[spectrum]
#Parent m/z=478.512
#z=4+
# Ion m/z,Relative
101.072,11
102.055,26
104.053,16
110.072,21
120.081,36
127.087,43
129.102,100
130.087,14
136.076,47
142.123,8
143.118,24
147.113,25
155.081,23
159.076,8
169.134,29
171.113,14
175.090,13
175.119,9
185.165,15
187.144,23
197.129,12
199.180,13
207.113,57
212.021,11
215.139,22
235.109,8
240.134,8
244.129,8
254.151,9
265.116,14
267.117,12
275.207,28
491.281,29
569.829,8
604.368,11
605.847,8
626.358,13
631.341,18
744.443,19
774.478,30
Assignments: 147.113 = y1, 275.207 = y2, 491.281 = y4, 604.368 = y5, 774.478 = y7, 235.109 = b2, 129.102 = y1-H2O, 130.087 = y1-NH3, 569.829 = y11-NH3++, 207.113 = a2, 254.151 = int GPV, 101.072 = Q immonium, 102.055 = E immonium, 120.081 = F immonium, 136.076 = Y immonium
Top hit: SFKYTEQGPVGLLTDKK (confidence 0.90)
Chemical formula: C87H139N21O27
Intensity explained: 52%
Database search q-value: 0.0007
From protein: FMN-dependent NADH:quinone oxidoreductase 2 (azoR2, O32224)
Residues: 124-140
Neutral mass: 1910.019 Da
Residues whose order the peaks leave open: S1-F2, K3-V10, G11-L12, T14-D15

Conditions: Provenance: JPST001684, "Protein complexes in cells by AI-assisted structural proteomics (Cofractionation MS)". Derived from Bacillus subtilis subsp. subtilis str. 168. Sample details: strain: 168. Proteolytic enzyme: trypsin. MS/MS acquired on Q Exactive.